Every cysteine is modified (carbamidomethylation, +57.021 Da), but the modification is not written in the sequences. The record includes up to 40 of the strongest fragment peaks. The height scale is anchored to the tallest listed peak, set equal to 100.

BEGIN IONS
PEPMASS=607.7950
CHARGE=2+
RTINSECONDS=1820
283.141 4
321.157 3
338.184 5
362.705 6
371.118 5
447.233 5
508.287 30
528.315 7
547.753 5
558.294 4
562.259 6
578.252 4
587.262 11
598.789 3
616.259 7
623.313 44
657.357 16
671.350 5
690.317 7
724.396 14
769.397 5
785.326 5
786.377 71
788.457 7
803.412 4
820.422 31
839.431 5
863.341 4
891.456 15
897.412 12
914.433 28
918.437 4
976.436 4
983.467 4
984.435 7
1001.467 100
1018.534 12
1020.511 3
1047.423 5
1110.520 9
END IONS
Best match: NVSQYDGIYR
Certainty: 0.99
Modifications: none
Theoretical neutral mass: 1213.5728 Da
Precursor mass error: +2.2 ppm
Explained intensity: 59%
Fragment ions:
* 283.141 = b3-H2O
* 321.157 = y2-NH3
* 338.184 = y2
* 508.287 = y4
* 598.789 = precursor-H2O(2+)
* 623.313 = y5
* 786.377 = y6
* 897.412 = y7-NH3
* 914.433 = y7
* 984.435 = y8-NH3
* 1001.467 = y8

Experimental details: Species sampled: Adineta vaga. Sample details: material: whole animal soluble protein extract. Proteins were digested with trypsin. Acquisition instrument: timsTOF Pro.